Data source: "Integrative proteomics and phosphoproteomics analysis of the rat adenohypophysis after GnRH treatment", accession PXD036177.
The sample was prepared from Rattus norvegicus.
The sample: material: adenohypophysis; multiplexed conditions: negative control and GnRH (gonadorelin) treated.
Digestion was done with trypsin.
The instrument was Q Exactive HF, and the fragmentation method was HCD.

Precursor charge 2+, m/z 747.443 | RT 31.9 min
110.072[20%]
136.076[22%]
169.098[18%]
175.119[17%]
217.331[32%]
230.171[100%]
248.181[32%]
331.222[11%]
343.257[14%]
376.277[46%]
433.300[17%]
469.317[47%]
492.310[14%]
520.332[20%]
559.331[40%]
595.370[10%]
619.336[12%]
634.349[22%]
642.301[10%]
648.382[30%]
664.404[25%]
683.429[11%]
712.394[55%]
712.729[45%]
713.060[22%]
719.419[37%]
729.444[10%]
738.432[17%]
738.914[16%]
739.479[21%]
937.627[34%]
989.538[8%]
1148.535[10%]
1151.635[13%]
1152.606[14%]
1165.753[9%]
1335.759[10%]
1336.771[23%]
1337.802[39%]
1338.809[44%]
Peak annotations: 376.28 y1, 1151.64 y8, 343.26 b1, 738.43 p-18(2+), 738.91 p-17(2+), 230.17 tag ion
Top hit: (+229.16)-ISC(+57.02)QTSIVK(+229.16)
Reliability: about even
Alternative assignments: (+229.16)-LTMAK(+229.16)C(+57.02)RR [less likely]